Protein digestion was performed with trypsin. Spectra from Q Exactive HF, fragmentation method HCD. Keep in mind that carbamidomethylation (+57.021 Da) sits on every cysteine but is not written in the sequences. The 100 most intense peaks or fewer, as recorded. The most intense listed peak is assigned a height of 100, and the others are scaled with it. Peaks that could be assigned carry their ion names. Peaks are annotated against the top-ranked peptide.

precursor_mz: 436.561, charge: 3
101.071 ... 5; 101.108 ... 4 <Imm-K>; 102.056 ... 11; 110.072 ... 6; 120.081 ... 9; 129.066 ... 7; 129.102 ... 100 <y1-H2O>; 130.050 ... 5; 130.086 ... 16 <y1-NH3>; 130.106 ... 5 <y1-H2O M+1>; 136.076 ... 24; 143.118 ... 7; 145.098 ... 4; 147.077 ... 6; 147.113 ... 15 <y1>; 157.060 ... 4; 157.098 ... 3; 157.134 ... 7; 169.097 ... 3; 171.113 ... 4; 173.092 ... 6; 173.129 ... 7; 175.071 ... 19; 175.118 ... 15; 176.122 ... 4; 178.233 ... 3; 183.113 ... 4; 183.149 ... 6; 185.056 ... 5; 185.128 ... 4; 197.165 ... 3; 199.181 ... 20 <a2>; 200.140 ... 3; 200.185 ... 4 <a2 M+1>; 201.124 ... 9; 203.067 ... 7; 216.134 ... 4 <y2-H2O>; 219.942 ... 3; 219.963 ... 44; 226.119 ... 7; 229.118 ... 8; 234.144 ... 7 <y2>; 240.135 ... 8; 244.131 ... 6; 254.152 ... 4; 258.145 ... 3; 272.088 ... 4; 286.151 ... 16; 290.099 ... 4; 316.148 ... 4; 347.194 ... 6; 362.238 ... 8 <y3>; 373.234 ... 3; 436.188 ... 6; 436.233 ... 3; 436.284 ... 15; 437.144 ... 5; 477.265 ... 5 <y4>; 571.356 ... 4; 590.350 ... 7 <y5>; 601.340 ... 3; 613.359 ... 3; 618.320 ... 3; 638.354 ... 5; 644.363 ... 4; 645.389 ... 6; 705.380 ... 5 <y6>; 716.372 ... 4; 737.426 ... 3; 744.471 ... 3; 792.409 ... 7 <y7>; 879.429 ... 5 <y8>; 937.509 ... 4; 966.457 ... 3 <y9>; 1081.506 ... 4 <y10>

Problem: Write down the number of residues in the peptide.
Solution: The peptide has 12 residues.

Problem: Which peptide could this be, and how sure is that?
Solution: IIDSSSDLDKSK
Assignment confidence: very high
Not ruled out: n/a

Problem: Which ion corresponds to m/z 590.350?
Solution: m/z 590.350 corresponds to y5, i.e. the last 5 residues (LDKSK), charge 1+.

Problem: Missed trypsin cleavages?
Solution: No cut occurred after K10, so the count is 1.

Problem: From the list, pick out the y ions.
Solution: y1, y2, y3, y4, y5, y6, y7, y8, y9 and y10.